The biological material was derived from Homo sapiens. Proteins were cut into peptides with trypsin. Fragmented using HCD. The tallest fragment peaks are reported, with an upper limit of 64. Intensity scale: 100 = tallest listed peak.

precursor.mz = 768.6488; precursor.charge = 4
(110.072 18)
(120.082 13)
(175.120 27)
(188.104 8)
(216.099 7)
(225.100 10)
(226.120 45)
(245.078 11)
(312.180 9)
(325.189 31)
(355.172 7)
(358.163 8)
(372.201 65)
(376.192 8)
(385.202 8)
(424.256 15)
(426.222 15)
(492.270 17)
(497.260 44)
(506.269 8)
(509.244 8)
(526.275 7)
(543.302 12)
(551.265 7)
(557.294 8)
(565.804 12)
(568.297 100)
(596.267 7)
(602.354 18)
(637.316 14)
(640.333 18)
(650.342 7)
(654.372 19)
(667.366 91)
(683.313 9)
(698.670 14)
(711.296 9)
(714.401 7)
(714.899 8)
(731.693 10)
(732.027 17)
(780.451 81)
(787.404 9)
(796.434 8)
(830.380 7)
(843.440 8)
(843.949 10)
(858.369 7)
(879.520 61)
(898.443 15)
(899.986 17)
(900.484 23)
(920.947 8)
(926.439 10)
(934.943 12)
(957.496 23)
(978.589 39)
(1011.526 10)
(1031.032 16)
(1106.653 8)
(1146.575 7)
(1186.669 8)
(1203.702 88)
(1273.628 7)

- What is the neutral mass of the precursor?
  Result 3070.566 Da; calc: (m/z − 1.00728) × 4.

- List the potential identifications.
  * NTRPGKDELFDLEESHPQVVLVAANHR | 99%

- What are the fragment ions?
  - y1, 175.120
- y2, 312.180
- y3, 426.222
- y4, 497.260
- y5, 568.297
- y6, 667.366
- y7, 780.451
- y8, 879.520
- y9, 978.589
- y10, 1106.653
- y11, 1203.702
- y11++, 602.354
- y13++, 714.401
- y15++, 843.440
- y16++, 899.986
- y17++, 957.496
- y18++, 1031.032
- b2, 216.099
- b3, 372.201
- b5, 526.275
- b6, 654.372
- b7++, 385.202
- b8, 898.443
- b9, 1011.526
- b9++, 506.269
- b11, 1273.628
- b11++, 637.316
- b16++, 934.943
- b18+++, 698.670
- b19+++, 731.693
- b20++, 1146.575
- y5-NH3, 551.265
- y6-NH3, 650.342
- y11-NH3, 1186.669
- b3-NH3, 355.172
- b5-NH3, 509.244
- b16-NH3++, 926.439
- a2, 188.104
- internal-SH, 225.100
- internal-PQ, 226.120
- internal-DE, 245.078
- internal-PQV, 325.189
- internal-DEL, 358.163
- internal-PQVV, 424.256
- internal-PGKDEL, 640.333
- immonium H, 110.072
- immonium F, 120.082
- y13++ isotope, 714.899
- b19+++ isotope, 732.027
- y15++ isotope, 843.949
- y16++ isotope, 900.484

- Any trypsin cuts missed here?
  1 left uncut: after K6.

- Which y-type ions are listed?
  y1, y2, y3, y4, y5, y6, y7, y8, y9, y10, y11, y13, y15, y16, y17 and y18.

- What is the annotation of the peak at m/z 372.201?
  The annotation at m/z 372.201 is b3, which stands for the first 3 residues (NTR), charge 1+.